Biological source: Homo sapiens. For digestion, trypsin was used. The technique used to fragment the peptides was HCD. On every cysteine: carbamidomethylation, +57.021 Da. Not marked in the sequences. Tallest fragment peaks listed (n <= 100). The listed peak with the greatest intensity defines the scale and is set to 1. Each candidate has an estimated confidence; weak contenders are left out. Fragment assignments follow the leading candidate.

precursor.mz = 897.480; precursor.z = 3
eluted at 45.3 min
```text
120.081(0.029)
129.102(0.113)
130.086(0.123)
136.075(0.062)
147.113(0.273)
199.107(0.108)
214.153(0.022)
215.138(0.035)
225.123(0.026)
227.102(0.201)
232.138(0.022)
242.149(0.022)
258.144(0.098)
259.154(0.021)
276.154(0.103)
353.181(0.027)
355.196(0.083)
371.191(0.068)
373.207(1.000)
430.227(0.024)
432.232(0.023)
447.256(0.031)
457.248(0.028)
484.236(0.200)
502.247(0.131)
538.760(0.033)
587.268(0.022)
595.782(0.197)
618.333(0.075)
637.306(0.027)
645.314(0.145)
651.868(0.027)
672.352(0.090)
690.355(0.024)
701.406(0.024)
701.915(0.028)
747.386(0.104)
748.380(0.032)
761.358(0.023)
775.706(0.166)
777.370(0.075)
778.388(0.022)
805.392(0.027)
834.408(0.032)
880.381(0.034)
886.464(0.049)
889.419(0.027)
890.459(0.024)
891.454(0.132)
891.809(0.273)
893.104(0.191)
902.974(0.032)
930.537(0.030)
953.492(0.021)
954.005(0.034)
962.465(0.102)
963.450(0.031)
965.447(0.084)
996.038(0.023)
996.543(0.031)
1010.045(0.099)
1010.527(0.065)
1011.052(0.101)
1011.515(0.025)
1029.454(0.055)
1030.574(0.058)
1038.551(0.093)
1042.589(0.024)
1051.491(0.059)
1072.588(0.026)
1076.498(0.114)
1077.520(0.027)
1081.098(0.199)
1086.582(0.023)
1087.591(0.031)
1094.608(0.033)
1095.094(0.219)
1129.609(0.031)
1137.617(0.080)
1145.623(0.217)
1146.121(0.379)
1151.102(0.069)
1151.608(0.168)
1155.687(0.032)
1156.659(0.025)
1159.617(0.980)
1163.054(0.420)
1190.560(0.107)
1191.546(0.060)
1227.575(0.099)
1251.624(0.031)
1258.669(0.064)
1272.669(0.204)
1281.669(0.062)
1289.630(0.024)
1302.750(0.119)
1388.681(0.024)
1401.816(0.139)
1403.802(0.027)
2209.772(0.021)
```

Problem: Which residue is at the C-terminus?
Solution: That is lysine (K).

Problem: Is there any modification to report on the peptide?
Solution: Nope.

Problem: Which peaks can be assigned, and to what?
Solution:
| m/z | ion |
|---|---|
| 147.113 | y1 |
| 276.154 | y2 |
| 373.207 | y3 |
| 502.247 | y4 |
| 672.352 | y6 |
| 1042.589 | y9 |
| 1155.687 | y10 |
| 1302.750 | y11 |
| 651.868 | y11^2 |
| 1401.816 | y12 |
| 701.406 | y12^2 |
| 1086.582 | y20^2 |
| 432.232 | b3 |
| 618.333 | b5 |
| 747.386 | b6 |
| 834.408 | b7 |
| 962.465 | b9 |
| 1076.498 | b10 |
| 538.760 | b10^2 |
| 1190.560 | b11 |
| 595.782 | b11^2 |
| 1289.630 | b12 |
| 645.314 | b12^2 |
| 1388.681 | b13 |
| 902.974 | b16^2 |
| 953.492 | b17^2 |
| 1010.045 | b18^2 |
| 1038.551 | b19^2 |
| 1095.094 | b20^2 |
| 1159.617 | b21^2 |
| 1272.669 | b23^2 |
| 129.102 | y1-H2O |
| 130.086 | y1-NH3 |
| 258.144 | y2-H2O |
| 355.196 | y3-H2O |
| 484.236 | y4-H2O |
| 1258.669 | y23-H2O^2 |
| 587.268 | b11-NH3^2 |
| 1151.102 | b21-NH3^2 |
| 891.809 | precursor-NH3^3 |
| 199.107 | internal EP-CO |
| 215.138 | internal TL |
| 227.102 | internal EP |
| 120.081 | Imm-F |
| 1151.608 | b21-NH3^2 isotope |

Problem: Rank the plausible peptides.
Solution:
- RFQSVESGANNVVFIRTLGIEPEK: near certain

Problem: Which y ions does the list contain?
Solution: y1, y2, y3, y4, y6, y9, y10, y11, y12 and y20.

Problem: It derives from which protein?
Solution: THUMP domain-containing protein 1 (THUMPD1, Q9NXG2), residues 116 to 139.

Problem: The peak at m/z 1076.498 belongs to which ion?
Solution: What appears at m/z 1076.498 is b10, namely the first 10 residues (RFQSVESGAN), charge 1+.

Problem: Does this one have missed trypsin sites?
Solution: No cut occurred after R1 and R16, so the count is 2.